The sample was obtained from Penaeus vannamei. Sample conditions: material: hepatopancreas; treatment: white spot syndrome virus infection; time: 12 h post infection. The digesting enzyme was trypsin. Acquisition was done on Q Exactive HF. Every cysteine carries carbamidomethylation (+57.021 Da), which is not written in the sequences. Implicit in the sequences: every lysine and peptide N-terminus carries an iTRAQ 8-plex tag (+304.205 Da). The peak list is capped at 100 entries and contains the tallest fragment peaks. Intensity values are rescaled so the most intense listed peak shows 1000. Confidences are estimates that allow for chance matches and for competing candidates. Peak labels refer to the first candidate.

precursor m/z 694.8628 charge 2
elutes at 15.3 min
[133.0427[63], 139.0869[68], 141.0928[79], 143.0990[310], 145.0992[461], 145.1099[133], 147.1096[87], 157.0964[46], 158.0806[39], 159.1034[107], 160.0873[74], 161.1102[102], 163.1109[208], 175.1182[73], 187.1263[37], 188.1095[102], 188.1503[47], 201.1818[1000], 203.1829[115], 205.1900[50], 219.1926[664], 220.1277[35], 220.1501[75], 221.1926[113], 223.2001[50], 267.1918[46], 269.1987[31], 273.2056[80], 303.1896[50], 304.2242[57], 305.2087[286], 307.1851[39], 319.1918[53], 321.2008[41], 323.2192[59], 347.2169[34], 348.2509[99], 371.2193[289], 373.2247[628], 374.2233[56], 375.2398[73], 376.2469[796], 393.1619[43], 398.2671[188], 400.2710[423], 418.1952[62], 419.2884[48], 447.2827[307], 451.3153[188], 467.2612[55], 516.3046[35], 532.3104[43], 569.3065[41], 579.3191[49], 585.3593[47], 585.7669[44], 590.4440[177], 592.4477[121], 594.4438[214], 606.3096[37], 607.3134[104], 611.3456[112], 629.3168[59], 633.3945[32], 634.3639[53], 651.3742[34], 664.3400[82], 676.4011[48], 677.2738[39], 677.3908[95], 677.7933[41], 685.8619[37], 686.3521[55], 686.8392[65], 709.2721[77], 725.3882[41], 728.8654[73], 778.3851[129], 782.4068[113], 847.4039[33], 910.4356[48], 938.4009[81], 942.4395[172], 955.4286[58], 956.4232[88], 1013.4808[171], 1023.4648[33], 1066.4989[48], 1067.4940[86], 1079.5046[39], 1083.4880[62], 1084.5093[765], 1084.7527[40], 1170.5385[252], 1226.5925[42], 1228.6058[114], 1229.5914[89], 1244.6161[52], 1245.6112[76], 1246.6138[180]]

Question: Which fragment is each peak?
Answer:
m/z 133.0427: C(cam) immonium
m/z 305.2087: intact tag
m/z 348.2509: a1
m/z 376.2469: b1
m/z 419.2884: a2
m/z 447.2827: b2
m/z 451.3153: y1
m/z 579.3191: a3
m/z 607.3134: b3
m/z 611.3456: y2
m/z 664.3400: b4
m/z 685.8619: parent-H2O^2+
m/z 686.3521: parent-NH3^2+
m/z 725.3882: y3
m/z 778.3851: b5
m/z 782.4068: y4
m/z 938.4009: b6
m/z 942.4395: y5
m/z 1013.4808: y6

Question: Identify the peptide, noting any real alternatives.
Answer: AACGNCK
Assignment confidence: 0.99
Other contenders: n/a

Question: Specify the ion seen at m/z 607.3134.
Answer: m/z 607.3134 is b3: the first 3 residues (AAC), charge 1+.

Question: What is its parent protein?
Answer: Large ribosomal subunit protein eL34 (C7M84_009233, A0A423T7F3), residues 41 to 47.

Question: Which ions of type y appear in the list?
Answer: y1, y2, y3, y4, y5 and y6.

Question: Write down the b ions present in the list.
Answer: b1, b2, b3, b4, b5 and b6.